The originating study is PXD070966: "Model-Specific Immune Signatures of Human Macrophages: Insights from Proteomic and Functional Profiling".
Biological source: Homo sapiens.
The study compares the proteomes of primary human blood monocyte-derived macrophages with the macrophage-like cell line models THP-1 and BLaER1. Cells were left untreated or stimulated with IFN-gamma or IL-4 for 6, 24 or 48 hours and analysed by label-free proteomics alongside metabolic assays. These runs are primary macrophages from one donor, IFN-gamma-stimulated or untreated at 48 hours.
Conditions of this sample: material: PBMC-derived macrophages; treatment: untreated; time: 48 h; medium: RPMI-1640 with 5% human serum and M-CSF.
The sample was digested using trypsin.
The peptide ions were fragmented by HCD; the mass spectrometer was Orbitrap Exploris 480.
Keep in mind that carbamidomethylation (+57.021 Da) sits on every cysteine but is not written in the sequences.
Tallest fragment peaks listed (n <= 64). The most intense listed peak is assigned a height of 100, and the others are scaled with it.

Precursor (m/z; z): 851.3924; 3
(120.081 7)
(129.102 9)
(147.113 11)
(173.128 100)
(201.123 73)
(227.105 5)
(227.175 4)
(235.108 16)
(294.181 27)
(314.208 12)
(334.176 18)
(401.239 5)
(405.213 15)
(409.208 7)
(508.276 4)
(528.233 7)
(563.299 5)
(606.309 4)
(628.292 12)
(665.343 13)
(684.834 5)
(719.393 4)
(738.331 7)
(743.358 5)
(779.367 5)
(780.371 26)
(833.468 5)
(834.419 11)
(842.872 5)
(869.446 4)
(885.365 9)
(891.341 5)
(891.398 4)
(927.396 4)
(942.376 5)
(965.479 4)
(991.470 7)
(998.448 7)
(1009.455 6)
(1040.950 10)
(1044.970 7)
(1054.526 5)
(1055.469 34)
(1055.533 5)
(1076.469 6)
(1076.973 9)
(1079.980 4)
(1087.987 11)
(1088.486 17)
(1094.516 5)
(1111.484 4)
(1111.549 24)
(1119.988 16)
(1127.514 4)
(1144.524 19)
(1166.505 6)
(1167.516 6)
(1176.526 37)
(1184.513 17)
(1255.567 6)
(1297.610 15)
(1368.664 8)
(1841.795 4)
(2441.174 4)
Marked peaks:
- 147.113: y1 +K
- 294.181: y2 +F
- 409.208: y3 +D
- 508.276: y4 +V
- 738.331: y6 +DD
- 885.365: y7 +M(ox)
- 998.448: y8 +L
- 1055.469: y9 +G
- 1184.513: y10 +E
- 1040.950: y18^2
- 1076.469: y19^2 +A
- 1119.988: y20^2 +S
- 1176.526: y21^2 +L
- 201.123: b2 +TV
- 314.208: b3 +L
- 401.239: b4 +S
- 1127.514: b11
- 1255.567: b12 +Q
- 628.292: b12^2
- 1368.664: b13 +I
- 684.834: b13^2
- 129.102: y1-H2O
- 991.470: y9-CH4SO
- 1166.505: y10-H2O
- 1087.987: y20-CH4SO^2
- 1144.524: y21-CH4SO^2
- 1167.516: y21-H2O^2
- 173.128: a2
- 120.081: immonium F
- 1076.973: y19^2+i
- 1088.486: y20-CH4SO^2+i
Call: TVLSANADHM(ox)AQIEGLM(ox)DDVDFK
Posterior probability: 99%
Modified residues: oxidation on M10 and oxidation on M17; Chemical formula: C107H170N28O40S2; Calculated monoisotopic mass: 2551.1571 Da; Precursor error: -0.7 ppm; Explained intensity: 66%; Backbone bonds with an ion: 15 of 22; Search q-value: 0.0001; Residues whose order the peaks leave open: T1-V2, N6-A11